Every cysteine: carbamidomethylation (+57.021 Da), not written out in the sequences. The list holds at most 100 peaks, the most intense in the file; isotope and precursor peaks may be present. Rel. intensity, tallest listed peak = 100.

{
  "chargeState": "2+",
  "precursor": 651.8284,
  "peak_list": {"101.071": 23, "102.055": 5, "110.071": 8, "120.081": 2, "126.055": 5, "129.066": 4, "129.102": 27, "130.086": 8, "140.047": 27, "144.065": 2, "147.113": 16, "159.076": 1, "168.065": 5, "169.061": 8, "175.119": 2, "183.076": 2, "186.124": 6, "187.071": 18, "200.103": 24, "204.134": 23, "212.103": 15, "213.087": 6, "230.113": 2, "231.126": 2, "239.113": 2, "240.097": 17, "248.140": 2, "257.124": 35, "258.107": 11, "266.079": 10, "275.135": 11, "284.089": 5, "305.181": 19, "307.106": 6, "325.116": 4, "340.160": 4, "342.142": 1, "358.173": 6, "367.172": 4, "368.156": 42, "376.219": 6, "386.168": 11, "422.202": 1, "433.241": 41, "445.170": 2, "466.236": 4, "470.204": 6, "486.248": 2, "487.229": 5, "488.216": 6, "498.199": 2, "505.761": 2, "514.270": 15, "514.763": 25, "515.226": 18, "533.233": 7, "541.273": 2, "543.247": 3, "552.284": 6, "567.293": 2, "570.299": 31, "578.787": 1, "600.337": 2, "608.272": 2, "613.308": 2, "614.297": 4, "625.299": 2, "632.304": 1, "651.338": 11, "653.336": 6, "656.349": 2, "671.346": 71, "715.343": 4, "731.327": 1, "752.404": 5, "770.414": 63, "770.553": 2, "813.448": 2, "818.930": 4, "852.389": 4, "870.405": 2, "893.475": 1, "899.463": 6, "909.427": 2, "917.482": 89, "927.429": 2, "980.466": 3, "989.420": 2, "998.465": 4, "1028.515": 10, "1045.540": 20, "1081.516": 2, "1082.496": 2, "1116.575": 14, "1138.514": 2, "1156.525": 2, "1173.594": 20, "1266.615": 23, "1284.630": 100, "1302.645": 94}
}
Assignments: 147.113 y1, 204.134 y2, 305.181 y3, 376.219 y4, 433.241 y5, 570.299 y6, 671.346 y7, 770.414 y8, 917.482 y9, 1045.540 y10, 1116.575 y11, 1173.594 y12, 187.071 b2, 258.107 b3, 386.168 b4, 533.233 b5, 632.304 b6, 870.405 b8, 927.429 b9, 998.465 b10, 1156.525 b12, 129.102 y1-H2O, 130.086 y1-NH3, 186.124 y2-H2O, 552.284 y6-H2O, 752.404 y8-H2O, 899.463 y9-H2O, 1028.515 y10-NH3, 514.270 y10-H2O²⁺, 514.763 y10-NH3²⁺, 578.787 y12-NH3²⁺, 169.061 b2-H2O, 240.097 b3-H2O, 368.156 b4-H2O, 515.226 b5-H2O, 614.297 b6-H2O, 715.343 b7-H2O, 852.389 b8-H2O, 909.427 b9-H2O, 980.466 b10-H2O, 1081.516 b11-H2O, 1082.496 b11-NH3, 1138.514 b12-H2O, 102.055 a1, 159.076 a2, 230.113 a3, 358.173 a4, 1302.645 precursor, 129.066 int. GA, 200.103 int. AQ, 239.113 int. TH, 257.124 int. GAQ, 367.172 int. THGA, 101.071 Imm-Q, 110.071 Imm-H, 120.081 Imm-F
Peptide: EGAQFVTHGATGK
Confidence: confident, 99%
Modified residues: none
Monoisotopic mass: 1301.6364 Da
Mass error: +4.5 ppm
From protein: Argininosuccinate synthase (NEMVEDRAFT_v1g173898, A7SSL8)
Species: Nematostella vectensis
Precursor neutral mass: 1301.642 Da
Residues the ladder does not order: none

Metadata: Taxonomy: Nematostella vectensis. Proteins were cut into peptides with trypsin. Data acquired on Q Exactive. The peak lists were processed by MaxQuant, which moves fragments of known charge to their 1+ m/z.